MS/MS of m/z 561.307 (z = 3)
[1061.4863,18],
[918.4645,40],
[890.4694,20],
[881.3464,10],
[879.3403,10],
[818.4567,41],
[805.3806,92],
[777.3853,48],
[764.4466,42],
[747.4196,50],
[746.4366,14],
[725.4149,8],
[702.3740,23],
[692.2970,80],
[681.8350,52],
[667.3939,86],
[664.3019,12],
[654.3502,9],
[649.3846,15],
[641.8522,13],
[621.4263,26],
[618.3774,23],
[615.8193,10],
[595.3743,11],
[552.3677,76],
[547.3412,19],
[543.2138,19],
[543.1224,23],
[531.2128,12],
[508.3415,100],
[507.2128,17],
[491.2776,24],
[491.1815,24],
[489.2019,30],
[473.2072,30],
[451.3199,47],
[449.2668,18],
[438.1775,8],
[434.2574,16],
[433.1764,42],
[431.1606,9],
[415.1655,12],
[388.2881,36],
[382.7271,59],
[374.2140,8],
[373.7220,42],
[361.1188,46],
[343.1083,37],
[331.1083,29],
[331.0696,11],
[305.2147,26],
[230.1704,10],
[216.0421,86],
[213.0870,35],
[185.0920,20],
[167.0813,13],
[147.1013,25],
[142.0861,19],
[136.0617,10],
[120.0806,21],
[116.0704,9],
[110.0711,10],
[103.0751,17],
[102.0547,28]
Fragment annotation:
508.34: y(2)
216.04: imm. Y(ph)
747.42: b(4)
451.32: y(1)
818.46: b(5)
918.46: y(5)-NH3
102.05: imm. E
621.43: y(3)
305.21: whole tag
618.38: b(3)
547.34: b(2)
1061.49: b(6)
434.26: b(1)
Call: [TMTpro]-EIAEAY[Phospho]LGK[TMTpro] (0.99)
Molecular formula: C61[13C]14H123N12[15N]4O24P; Calculated monoisotopic mass: 1680.8985 Da; Matched intensity: 28%; Backbone bonds with an ion: 8 of 8; From protein: Heat shock cognate 71 kDa protein (HSPA8, P11142); Residues: 129-137; Species: Homo sapiens; Residues the ladder does not order: none
Likely co-fragmented peptide: [TMTpro]-SGY[Phospho]LLPDTK[TMTpro] (3+, m/z 561.31): b(2) 449.27, y(2) 552.37, y(3) 667.39, b(3) 692.30, y(4) 764.45, b(4) 805.38

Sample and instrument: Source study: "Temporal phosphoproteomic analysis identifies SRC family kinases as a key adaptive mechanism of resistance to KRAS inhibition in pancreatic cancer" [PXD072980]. Biological source: Homo sapiens. Experimental condition: material: pancreatic cancer cells. Peptides were generated by digestion with trypsin. The measurements used Orbitrap Exploris 480 as the mass spectrometer and HCD for fragmentation.